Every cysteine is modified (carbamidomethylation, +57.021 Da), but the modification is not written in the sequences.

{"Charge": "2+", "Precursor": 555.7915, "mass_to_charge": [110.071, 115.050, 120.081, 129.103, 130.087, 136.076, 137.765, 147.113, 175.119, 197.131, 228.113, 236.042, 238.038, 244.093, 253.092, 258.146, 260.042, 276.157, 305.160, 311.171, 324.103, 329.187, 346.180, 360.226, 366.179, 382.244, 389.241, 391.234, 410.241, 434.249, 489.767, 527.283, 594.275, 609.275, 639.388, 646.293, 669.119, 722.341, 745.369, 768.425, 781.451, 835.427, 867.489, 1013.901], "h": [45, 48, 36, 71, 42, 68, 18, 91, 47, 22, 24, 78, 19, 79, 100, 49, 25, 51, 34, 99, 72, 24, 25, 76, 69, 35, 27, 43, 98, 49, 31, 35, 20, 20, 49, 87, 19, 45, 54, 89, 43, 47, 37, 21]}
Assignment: GGEVEHLIEK - 0.99
Modifications: none | Calculated mass: 1109.5717 Da | Precursor mass error: -2.9 ppm | Matched intensity: 44% | Bonds covered: 8 of 9 | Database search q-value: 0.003 | Protein: Tudor domain-containing protein 3 (TDRD3, Q9H7E2) | Organism: Homo sapiens | Precursor neutral mass: 1109.568 Da
Identified fragments: 110.071 H immonium | 115.050 b2 | 129.103 y1-H2O | 130.087 y1-NH3 | 147.113 y1 | 244.093 b3 | 258.146 y2-H2O | 276.157 y2 | 366.179 int. VEH | 389.241 y3 | 434.249 y7 2+ | 489.767 y8-H2O 2+ | 527.283 y9 2+ | 639.388 y5 | 722.341 b7 | 768.425 y6 | 835.427 b8 | 867.489 y7

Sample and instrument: The specimen is from Homo sapiens. Conditions of this sample: strain: HEK293T; material: cell lysate immunoprecipitate; genotype: overexpression of tagged ZMYND8, ubiquitin and SPOP. Protein digestion was performed with trypsin. Instrument of acquisition: LTQ Orbitrap Elite. These are deconvoluted peaks, so an ion of higher charge, the precursor included, can appear at its 1+ m/z.